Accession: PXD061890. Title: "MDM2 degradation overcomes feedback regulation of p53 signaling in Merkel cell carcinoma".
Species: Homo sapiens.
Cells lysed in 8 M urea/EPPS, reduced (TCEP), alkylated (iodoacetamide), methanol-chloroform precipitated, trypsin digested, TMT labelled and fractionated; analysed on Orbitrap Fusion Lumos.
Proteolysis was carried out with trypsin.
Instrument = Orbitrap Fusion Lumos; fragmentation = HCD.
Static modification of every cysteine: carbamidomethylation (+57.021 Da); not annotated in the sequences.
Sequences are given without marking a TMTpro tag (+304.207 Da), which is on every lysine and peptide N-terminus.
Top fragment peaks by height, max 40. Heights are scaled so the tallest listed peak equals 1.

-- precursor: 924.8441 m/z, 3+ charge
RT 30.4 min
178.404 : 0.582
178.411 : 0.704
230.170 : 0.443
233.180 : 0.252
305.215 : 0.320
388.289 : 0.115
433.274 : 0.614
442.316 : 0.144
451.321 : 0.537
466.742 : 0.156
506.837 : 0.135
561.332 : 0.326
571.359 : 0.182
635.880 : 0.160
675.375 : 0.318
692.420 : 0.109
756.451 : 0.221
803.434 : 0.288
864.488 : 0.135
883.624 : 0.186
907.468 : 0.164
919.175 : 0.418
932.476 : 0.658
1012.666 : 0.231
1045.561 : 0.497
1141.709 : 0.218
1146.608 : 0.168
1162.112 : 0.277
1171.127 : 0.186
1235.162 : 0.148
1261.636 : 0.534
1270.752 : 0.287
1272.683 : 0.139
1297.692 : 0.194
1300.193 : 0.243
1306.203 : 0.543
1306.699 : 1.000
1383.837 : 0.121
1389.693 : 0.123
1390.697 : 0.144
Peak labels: b5 = 932.476 | b1 = 433.274 | y1 = 451.321 | b8 = 1261.636 | b6 = 1045.561 | precursor-NH3+++ = 919.175 | b2 = 561.332 | cleaved tag = 305.215 | b3 = 675.375 | b4 = 803.434 | y5 = 1270.752 | y14-NH3++ = 1162.112 | y3 = 1012.666 | y7++ = 756.451 | y4 = 1141.709 | y2 = 883.624 | y4++ = 571.359 | b7 = 1146.608 | y5++ = 635.880 | b9 isotope = 1390.697 | y2++ = 442.316 | y9++ = 864.488 | y3++ = 506.837 | b9 = 1389.693 | y6 = 1383.837 | y6++ = 692.420
Sequence: QQNQEITDQLEEEKK, very strong
PTMs: only the fixed ones
Elemental formula: C100[13C]21H201N25[15N]6O41
Matched intensity: 60%
Source protein: Golgin subfamily A member 2 (GOLGA2, Q08379)
Protein's organism: Homo sapiens